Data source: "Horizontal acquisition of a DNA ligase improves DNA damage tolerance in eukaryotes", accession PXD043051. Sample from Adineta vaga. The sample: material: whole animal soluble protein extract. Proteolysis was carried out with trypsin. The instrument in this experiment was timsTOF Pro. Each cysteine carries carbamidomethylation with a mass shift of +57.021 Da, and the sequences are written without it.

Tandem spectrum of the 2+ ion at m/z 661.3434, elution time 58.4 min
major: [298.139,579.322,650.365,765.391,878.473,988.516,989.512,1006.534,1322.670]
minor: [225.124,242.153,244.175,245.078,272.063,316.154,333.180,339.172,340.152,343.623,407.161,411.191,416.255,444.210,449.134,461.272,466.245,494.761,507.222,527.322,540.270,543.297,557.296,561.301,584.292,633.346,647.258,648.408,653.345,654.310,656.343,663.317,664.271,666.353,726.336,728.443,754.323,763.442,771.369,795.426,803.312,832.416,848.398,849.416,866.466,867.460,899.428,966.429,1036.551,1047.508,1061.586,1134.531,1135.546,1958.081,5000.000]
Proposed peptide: DSIQLDALQYR
Assignment confidence: confident
Modified residues: none; Chemical formula: C57H92N16O20; Error: +3.7 ppm; Bonds covered: 6 of 10; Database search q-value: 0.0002; Residues the ladder does not order: D1-I3, Q9-R11
Annotated peaks: 765.391: y6, 878.473: y7, 1006.534: y8, 989.512: y8-NH3, 650.365: y5, 579.322: y4, 298.139: b3-H2O, 988.516: y8-H2O, 444.210: b4, 654.310: b6-H2O, 466.245: y3, 494.761: y8-H2O^2, 557.296: b5, 540.270: b5-NH3, 726.336: b7-NH3, 316.154: b3, 633.346: y5-NH3, 242.153: internal IQ
Probably co-isolated: WSFQDQYFAK (2+), giving 656.343: y5, 664.271: b5, 771.369: y6, 899.428: y7